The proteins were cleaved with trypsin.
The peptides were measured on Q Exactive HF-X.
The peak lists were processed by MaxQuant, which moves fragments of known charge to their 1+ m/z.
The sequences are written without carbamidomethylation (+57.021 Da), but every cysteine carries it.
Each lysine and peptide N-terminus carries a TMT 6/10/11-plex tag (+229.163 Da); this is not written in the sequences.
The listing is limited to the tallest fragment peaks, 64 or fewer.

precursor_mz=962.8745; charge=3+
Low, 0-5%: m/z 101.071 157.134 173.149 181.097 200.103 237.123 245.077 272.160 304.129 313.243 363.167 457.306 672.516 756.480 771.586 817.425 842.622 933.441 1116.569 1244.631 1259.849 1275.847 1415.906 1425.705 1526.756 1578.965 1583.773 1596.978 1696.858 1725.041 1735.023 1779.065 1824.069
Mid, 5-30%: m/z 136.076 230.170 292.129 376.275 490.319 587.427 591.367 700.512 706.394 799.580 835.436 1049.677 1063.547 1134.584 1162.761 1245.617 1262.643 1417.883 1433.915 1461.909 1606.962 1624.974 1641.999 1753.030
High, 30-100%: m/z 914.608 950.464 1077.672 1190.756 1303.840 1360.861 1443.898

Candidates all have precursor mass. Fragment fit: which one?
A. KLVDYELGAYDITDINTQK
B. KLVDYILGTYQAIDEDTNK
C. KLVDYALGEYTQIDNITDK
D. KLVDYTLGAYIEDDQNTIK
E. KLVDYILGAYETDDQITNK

B; KLVDYILGTYQAIDEDTNK.

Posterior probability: 0.99
Interpreted peaks:
101.071	imm. Q
136.076	imm. Y
200.103	internal QA
230.170	tag ion
245.077	internal DE
272.160	internal LGT
292.129	internal YQ
363.167	internal YQA
376.275	y1
490.319	y2
587.427	b1
591.367	y3
672.516	a2
700.512	b2
706.394	y4
771.586	a3
799.580	b3
817.425	y5-18
835.436	y5
914.608	b4
933.441	y6-17
950.464	y6
1049.677	a5
1063.547	y7
1077.672	b5
1116.569	y8-18
1134.584	y8
1162.761	a6
1190.756	b6
1244.631	y9-18
1245.617	y9-17
1262.643	y9
1275.847	a7
1303.840	b7
1360.861	b8
1425.705	y10
1433.915	a9
1443.898	b9-18
1461.909	b9
1526.756	y11
1583.773	y12
1596.978	a10
1606.962	b10-18
1624.974	b10
1696.858	y13
1725.041	a11
1735.023	b11-18
1753.030	b11
1824.069	b12